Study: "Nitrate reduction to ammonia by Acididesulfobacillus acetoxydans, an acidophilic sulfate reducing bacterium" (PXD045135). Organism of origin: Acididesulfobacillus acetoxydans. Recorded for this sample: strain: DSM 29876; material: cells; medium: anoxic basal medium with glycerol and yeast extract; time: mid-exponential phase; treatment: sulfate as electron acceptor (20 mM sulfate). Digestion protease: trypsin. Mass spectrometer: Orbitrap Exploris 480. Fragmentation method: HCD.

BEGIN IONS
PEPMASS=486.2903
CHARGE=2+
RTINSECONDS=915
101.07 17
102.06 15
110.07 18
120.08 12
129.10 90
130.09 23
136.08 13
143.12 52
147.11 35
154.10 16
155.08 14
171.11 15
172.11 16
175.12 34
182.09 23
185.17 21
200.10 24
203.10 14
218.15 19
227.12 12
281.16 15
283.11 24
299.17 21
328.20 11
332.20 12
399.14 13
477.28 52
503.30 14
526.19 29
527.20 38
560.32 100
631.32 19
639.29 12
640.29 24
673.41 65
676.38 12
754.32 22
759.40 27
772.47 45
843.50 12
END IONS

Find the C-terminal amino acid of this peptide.
That is arginine (R).

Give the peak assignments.
175.12 is y1+ +R, 503.30 is y4+ +TLN, 560.32 is y5+ +G, 673.41 is y6+ +L, 772.47 is y7+ +V, 843.50 is y8+ +A, 200.10 is b2+ +QA, 299.17 is b3+ +V, 328.20 is y6-H2O++, 182.09 is b2-H2O+, 281.16 is b3-H2O+, 101.07 is a1+, 172.11 is a2+, 477.28 is prec-H2O++, 143.12 is AV-CO internal, 171.11 is AV internal

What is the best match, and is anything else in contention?
QAVLGTLNR
Probability: 99%